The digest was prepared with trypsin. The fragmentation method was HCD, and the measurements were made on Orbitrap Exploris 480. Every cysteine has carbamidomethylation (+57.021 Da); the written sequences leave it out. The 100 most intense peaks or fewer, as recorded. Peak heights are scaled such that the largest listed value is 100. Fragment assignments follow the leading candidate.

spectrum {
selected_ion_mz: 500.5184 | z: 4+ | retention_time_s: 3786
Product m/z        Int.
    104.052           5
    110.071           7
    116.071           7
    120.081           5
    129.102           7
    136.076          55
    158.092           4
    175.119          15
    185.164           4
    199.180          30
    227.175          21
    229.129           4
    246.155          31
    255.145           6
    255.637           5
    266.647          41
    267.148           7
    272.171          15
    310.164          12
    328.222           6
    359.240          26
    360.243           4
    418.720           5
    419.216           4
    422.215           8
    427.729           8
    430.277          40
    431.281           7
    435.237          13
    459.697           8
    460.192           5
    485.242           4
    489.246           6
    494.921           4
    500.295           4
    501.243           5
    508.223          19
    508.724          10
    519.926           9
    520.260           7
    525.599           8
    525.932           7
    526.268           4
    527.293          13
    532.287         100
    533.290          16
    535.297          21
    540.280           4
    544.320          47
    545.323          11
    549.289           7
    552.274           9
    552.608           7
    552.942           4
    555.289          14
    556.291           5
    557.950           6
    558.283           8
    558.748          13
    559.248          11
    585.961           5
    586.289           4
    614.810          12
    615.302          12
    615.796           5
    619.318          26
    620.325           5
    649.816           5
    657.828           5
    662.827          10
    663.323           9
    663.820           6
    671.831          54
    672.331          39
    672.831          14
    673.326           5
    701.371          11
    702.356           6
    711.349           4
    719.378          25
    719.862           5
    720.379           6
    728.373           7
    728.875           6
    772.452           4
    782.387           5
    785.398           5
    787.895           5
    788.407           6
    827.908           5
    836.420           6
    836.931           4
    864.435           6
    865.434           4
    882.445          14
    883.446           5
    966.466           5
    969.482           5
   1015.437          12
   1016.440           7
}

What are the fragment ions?
136.076 → immonium Y
671.831 → b11^2
544.320 → y5
430.277 → y4
672.331 → b11^2 M+1
246.155 → y2
199.180 → a2
359.240 → y3
227.175 → b2
175.119 → y1
672.831 → b11^2 M+2
527.293 → y5-NH3
614.810 → b10^2
545.323 → y5 M+1
662.827 → b11-H2O^2
663.323 → b11-H2O^2 M+1
525.599 → y13^3
558.283 → y14^3 M+1
549.289 → b9^2
110.071 → immonium H
525.932 → y13^3 M+1
431.281 → y4 M+1
728.373 → b12^2
836.420 → y14^2
663.820 → b11-H2O^2 M+2
328.222 → b3
557.950 → y14^3
728.875 → b12^2 M+1
719.862 → b12-NH3^2
827.908 → y14-NH3^2
104.052 → immonium M
785.398 → b13^2
787.895 → y13^2
540.280 → b9-H2O^2
360.243 → y3 M+1
526.268 → y13^3 M+2
229.129 → y2-NH3
158.092 → y1-NH3

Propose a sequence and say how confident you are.
LLTPHYRDTMNINALAR
ID confidence: 0.99
Likely interfering peptide: NGLHLPSYSPYPR, 3+, precursor 500.92. Ions: y2 272.171, b4 422.215, y3 435.237, y4 532.287, b5 535.297, y5 619.318, b7 719.378, y6 782.387, b8 882.445, y8 966.466, b9 969.482